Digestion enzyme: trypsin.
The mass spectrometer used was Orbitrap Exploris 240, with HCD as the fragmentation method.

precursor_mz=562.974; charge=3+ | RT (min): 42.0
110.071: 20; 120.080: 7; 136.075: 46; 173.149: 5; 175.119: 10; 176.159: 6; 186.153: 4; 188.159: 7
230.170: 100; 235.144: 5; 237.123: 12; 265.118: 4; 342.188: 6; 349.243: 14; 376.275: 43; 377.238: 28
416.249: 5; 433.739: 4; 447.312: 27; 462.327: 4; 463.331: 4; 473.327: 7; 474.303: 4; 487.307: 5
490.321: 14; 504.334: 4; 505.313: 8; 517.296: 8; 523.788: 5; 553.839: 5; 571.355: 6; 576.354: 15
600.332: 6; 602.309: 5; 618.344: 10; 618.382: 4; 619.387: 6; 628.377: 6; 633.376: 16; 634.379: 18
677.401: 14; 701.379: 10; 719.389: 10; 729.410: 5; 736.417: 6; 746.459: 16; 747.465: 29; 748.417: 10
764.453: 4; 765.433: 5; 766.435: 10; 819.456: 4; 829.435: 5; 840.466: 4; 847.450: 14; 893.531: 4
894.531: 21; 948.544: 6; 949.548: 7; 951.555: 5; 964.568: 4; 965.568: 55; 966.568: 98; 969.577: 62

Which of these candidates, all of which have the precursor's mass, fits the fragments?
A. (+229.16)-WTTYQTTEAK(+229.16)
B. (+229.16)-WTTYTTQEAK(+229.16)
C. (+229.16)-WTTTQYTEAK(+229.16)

(C)
The b and y ion matches total 7 for A, 6 for B and 10 for C.

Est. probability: 99%
Annotation:
mz,ion
376.28,y1
447.31,y2
576.35,y3
677.40,y4
840.47,y5
416.25,b1
517.30,b2
618.34,b3
719.39,b4
847.45,b5
600.33,b3-H2O
701.38,b4-H2O
829.44,b5-H2O
819.46,a5
136.08,imm. Y
230.17,intact tag